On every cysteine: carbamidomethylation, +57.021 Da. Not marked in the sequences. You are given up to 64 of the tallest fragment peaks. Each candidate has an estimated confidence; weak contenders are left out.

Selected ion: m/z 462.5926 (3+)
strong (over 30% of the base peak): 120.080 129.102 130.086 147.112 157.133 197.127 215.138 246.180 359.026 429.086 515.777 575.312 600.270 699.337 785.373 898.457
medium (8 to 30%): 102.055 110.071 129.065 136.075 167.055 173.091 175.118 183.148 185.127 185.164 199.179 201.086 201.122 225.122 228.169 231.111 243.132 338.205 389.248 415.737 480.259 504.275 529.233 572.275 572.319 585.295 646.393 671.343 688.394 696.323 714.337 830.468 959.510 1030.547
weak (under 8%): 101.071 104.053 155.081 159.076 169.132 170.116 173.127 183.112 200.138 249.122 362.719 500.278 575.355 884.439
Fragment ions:
| m/z | ion |
|---|---|
| 147.112 | y1 +K |
| 246.180 | y2 +V |
| 830.468 | y7 |
| 415.737 | y7^2 |
| 959.510 | y8 +E |
| 480.259 | y8^2 |
| 1030.547 | y9 +A |
| 515.777 | y9^2 |
| 572.319 | y10^2 +L |
| 243.132 | b2 +EI |
| 129.102 | y1-18 |
| 130.086 | y1-17 |
| 228.169 | y2-18 |
| 225.122 | b2-18 |
| 338.205 | b3-18 |
| 504.275 | b9-18^2 |
| 102.055 | a1 |
| 215.138 | a2 |
Interpretation: EILAEAERLDVK
Posterior probability: 99%
Other contenders: none close
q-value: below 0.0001
Protein match: Eukaryotic translation initiation factor 5 (EIF5, A0A671WK97)
Organism: Sparus aurata
Observed mass: 1384.756 Da
Order taken from the database: E1-I2, A6-D10

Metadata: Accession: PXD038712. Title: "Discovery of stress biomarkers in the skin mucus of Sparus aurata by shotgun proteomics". Sample organism: Sparus aurata. The sample: material: skin mucus; treatment: hypoxia. Digestion was done with trypsin. Spectra from Q Exactive.